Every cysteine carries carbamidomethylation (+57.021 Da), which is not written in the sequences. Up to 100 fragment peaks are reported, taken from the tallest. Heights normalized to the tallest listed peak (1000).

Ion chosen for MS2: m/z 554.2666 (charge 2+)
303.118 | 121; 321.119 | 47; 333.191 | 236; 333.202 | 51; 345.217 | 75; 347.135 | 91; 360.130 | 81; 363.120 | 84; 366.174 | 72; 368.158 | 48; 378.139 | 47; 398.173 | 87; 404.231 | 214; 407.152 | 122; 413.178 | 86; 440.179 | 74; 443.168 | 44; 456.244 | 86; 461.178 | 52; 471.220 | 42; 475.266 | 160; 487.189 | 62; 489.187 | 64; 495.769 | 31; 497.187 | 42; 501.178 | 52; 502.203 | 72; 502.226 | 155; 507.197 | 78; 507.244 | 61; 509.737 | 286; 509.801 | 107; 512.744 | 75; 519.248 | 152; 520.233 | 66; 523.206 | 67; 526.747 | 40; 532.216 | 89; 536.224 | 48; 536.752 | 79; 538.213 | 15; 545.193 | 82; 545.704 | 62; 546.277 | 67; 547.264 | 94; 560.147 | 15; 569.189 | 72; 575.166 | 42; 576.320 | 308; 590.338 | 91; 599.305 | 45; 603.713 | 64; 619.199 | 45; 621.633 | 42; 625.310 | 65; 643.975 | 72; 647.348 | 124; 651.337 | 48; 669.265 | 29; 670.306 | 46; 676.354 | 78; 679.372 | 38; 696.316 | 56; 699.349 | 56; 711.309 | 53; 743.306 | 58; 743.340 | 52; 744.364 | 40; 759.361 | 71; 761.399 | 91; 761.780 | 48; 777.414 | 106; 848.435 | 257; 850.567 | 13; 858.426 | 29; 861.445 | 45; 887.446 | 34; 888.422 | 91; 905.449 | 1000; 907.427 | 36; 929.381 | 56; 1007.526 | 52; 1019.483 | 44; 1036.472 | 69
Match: AMGSNATAAWK
P(correct): 99%
Mods: none
Calculated monoisotopic mass: 1106.5179 Da
Error: +0.7 ppm
Matched intensity: 43%
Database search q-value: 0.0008
Neutral mass: 1106.519 Da
Cleavage: one end was not made by the enzyme
Assigned peaks:
333.19	y2
347.14	b4
404.23	y3
443.17	b5-H2O
461.18	b5
475.27	y4
509.74	y10-H2O(2+)
532.22	b6
576.32	y5
647.35	y6
744.36	y7-NH3
761.40	y7
848.44	y8
887.45	y9-H2O
888.42	y9-NH3
905.45	y9
1036.47	y10

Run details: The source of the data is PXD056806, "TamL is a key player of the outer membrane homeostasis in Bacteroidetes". In terms of species, the sample is from Flavobacterium johnsoniae. Sample details: medium: CYE medium. Protease used: trypsin. Instrument of acquisition: timsTOF Pro.